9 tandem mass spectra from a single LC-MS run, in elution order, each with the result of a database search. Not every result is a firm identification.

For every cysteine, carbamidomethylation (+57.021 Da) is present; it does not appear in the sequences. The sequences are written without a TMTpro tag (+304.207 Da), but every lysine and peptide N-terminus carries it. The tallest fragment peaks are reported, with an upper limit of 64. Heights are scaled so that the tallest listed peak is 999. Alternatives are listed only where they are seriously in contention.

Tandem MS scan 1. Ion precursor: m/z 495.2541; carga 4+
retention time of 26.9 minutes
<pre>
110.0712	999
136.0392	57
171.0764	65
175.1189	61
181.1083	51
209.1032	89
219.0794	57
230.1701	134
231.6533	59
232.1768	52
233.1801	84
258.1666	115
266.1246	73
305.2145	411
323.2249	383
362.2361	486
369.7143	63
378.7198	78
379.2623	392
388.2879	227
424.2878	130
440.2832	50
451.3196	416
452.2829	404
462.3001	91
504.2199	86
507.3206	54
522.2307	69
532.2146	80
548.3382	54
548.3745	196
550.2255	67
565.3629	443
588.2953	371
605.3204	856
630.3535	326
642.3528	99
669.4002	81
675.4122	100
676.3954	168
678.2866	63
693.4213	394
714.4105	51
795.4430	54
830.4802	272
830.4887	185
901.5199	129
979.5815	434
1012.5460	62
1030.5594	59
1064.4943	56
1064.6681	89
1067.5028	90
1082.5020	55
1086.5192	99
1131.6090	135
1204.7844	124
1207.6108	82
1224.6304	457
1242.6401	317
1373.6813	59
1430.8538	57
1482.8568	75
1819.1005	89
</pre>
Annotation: 110.07 = imm H, 181.11 = int(AH-CO), 209.10 = int(AH), 266.12 = int(HQ), 305.21 = whole tag, 362.24 = b1, 451.32 = y1, 462.30 = a2, 548.34 = y2-NH3, 565.36 = y2, 588.30 = b3-NH3, 605.32 = b3, 675.41 = y3-H2O, 676.40 = y3-NH3, 693.42 = y3, 830.48 = y4, 901.52 = y5, 1012.55 = y6-H2O, 1030.56 = y6, 1131.61 = y7, 1224.63 = y8-H2O, 1242.64 = y8, 1373.68 = y9
Shortlist:
* GQDME[Dehydrated]TEAHQNK (confidence 65%)
* GQDMET[Dehydrated]EAHQNK (confidence 20%)
The doubt is over which residue is modified.

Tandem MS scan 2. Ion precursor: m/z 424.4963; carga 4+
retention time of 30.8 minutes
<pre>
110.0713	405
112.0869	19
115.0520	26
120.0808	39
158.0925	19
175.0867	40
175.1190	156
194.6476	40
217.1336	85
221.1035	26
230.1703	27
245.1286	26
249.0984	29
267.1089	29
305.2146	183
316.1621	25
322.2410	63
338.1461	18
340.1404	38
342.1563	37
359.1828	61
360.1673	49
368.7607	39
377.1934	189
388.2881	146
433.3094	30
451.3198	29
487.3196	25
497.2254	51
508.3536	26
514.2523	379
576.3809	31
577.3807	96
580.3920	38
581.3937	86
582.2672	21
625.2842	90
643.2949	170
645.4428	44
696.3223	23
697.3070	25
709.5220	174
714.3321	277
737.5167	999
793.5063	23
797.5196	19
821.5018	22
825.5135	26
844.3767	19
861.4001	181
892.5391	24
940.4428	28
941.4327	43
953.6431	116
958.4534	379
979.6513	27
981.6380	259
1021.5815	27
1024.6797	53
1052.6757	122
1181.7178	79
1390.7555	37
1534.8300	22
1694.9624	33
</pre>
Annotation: 110.07 = imm H, 112.09 = imm R-NH3, 120.08 = imm F, 158.09 = y1-NH3, 175.12 = y1, 217.13 = int(PF-CO), 245.13 = int(PF), 249.10 = int(EH-H2O), 267.11 = int(EH), 305.21 = whole tag, 338.15 = int(AEH), 340.14 = int(HW[Oxidation]), 359.18 = y2-H2O, 360.17 = y2-NH3, 377.19 = y2, 497.23 = y3-NH3, 514.25 = y3, 582.27 = int(PFAEH), 625.28 = y4-H2O, 643.29 = y4, 696.32 = y5-H2O, 697.31 = y5-NH3, 709.52 = a1, 714.33 = y5, 737.52 = b1, 844.38 = y6-NH3, 861.40 = y6, 940.44 = y7-H2O, 941.43 = y7-NH3, 953.64 = a3, 958.45 = y7, 981.64 = b3, 1024.68 = a4, 1052.68 = b4, 1181.72 = b5, 1694.96 = prec
Shortlist:
* KPFAEHW[Oxidation]R (confidence 75%)

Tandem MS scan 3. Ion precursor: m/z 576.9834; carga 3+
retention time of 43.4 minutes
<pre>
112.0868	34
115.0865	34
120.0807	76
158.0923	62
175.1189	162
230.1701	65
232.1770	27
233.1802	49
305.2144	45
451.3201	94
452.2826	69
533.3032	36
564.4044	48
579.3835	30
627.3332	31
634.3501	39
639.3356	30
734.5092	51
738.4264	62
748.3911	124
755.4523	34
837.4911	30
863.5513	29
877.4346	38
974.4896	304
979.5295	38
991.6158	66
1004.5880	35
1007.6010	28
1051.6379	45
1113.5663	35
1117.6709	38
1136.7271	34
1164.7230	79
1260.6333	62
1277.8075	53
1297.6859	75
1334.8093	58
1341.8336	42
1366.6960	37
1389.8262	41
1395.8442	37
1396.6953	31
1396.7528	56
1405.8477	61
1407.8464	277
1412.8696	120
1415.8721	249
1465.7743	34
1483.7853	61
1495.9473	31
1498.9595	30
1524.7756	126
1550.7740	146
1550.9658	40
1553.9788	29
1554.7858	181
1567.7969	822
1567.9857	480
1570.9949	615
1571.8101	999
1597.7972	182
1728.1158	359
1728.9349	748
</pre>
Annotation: 112.09 = imm R-NH3, 120.08 = imm F, 158.09 = y1-NH3, 175.12 = y1, 305.21 = whole tag, 452.28 = b1, 533.30 = y5, 634.35 = y6, 639.34 = y11(2+), 738.43 = b3-NH3, 748.39 = y7, 755.45 = b3, 877.43 = y8, 974.49 = y9, 1113.57 = y10-NH3, 1260.63 = y11-NH3, 1297.69 = b8, 1396.75 = b9, 1465.77 = b10-H2O, 1483.79 = b10, 1728.93 = prec
Shortlist:
* FFRPENTTVSAR (confidence 99%)

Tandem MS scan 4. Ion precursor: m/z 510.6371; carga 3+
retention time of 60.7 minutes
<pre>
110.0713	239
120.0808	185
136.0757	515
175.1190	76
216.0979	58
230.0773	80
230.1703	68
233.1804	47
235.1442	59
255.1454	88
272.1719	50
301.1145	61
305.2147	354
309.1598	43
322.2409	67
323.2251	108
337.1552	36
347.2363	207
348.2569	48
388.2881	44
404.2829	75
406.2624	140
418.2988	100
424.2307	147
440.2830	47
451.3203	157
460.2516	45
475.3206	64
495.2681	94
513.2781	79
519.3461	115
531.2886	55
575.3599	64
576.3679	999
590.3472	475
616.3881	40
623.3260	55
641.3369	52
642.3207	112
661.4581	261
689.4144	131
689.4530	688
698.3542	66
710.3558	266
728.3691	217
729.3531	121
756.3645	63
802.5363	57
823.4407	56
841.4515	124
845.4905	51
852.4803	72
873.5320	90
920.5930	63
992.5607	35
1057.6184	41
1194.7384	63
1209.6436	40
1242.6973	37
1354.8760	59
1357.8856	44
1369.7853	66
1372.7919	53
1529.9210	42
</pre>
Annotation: nothing assigned
Shortlist: unknown

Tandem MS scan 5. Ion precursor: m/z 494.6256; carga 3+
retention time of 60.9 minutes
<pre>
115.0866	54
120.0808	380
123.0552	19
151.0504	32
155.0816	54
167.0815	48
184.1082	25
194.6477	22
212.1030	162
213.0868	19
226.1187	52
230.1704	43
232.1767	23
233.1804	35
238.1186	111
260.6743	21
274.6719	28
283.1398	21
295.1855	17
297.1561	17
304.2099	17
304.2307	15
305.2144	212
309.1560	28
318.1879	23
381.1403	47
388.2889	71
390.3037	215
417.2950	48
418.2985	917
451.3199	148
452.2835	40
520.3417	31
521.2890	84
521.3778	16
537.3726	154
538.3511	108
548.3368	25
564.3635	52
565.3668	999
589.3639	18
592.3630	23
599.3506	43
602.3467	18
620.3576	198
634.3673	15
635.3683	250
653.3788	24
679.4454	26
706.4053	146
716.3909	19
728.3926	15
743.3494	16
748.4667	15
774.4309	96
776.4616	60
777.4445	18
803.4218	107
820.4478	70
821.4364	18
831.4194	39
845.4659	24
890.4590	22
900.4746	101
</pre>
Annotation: nothing assigned
Shortlist: unassigned

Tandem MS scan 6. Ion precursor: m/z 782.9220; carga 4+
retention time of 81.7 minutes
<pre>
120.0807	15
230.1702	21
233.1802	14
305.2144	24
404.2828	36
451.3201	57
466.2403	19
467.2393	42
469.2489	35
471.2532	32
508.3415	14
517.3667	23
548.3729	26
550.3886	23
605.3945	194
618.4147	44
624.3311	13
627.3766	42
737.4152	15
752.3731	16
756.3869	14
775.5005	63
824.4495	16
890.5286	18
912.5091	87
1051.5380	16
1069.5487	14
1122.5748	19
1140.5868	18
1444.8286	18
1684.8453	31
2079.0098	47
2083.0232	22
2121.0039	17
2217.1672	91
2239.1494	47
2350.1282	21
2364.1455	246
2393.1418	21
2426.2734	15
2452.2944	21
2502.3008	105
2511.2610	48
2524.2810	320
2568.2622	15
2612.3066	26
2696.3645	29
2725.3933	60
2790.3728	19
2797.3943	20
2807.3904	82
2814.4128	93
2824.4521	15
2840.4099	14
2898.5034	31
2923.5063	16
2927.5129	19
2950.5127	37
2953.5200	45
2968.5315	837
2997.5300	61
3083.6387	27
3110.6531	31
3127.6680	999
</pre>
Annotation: 305.21 = whole tag, 404.28 = b1, 451.32 = y1, 508.34 = y2, 517.37 = b2, 605.39 = y3, 618.41 = b3, 890.53 = y6, 1444.83 = b10, 1684.85 = y13, 2239.15 = b17, 2511.26 = y20, 2524.28 = b20, 2612.31 = y21, 2725.39 = y22
Shortlist:
* VLTPTQVMNRPSSISWDGLDPGK, carrying a sodium ion in place of a proton (+21.982 Da) at an undetermined site (confidence 40%)

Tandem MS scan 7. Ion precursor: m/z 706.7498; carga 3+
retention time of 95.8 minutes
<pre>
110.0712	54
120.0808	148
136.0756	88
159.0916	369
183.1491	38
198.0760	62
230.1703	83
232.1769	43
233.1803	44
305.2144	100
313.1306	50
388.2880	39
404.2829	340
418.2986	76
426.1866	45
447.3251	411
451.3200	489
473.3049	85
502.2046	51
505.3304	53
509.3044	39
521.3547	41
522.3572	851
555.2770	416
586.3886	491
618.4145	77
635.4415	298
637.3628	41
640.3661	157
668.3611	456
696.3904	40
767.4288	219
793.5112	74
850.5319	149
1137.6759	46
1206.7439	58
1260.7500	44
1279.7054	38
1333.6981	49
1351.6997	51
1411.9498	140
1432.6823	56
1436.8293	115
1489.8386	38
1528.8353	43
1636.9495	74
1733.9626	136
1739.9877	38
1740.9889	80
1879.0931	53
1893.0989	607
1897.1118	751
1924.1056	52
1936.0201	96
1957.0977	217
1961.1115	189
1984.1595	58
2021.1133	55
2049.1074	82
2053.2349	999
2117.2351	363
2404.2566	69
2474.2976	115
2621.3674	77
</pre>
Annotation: nothing assigned
Shortlist: no reliable match

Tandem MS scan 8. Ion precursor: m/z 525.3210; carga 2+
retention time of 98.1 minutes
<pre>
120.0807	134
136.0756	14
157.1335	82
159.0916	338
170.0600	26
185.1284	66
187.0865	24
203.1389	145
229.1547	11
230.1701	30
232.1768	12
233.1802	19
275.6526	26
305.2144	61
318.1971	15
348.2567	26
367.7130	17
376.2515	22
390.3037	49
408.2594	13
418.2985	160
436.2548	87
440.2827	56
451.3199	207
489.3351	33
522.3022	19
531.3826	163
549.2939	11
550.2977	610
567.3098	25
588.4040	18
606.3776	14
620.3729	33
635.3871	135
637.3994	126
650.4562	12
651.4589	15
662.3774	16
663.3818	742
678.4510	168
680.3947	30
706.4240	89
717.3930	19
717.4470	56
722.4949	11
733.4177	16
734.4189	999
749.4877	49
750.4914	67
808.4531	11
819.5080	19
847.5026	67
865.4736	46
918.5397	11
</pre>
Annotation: 185.13 = y2-H2O, 203.14 = y2, 305.21 = whole tag, 408.26 = a1, 436.25 = b1, 522.30 = a2, 550.30 = b2, 635.39 = a3, 663.38 = b3, 706.42 = a4, 717.39 = b4-NH3, 734.42 = b4, 819.51 = a5, 847.50 = b5, 918.54 = b6
Shortlist:
* MNLAIAL (confidence 99%)

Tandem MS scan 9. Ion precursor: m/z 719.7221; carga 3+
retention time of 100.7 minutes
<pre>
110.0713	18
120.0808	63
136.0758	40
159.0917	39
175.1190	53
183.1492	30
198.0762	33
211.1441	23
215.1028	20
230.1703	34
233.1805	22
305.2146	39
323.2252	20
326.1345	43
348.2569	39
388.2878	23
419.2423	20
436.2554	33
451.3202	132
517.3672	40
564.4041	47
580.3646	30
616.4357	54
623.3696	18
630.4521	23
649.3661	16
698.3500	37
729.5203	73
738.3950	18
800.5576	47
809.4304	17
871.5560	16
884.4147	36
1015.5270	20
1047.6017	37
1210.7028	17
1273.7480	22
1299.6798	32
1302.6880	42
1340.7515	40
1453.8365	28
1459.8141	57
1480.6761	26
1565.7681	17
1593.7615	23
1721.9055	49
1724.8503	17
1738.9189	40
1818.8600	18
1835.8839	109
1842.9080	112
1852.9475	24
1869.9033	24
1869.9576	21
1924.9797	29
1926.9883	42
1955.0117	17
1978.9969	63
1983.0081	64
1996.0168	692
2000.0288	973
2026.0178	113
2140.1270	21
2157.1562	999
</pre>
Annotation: nothing assigned
Shortlist: no reliable match

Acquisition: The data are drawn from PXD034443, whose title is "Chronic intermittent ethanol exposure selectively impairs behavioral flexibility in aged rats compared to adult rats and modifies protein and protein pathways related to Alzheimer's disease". organism=Rattus norvegicus. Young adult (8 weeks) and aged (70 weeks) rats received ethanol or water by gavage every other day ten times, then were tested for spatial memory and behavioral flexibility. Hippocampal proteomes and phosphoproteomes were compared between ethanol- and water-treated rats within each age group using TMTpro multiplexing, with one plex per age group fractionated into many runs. The sample: material: hippocampus; time: aged (70 weeks old at start); tmt mix: ethanol gavage and water gavage rats; fraction: 13. Protease for the digest: trypsin. Instrument: Q Exactive HF.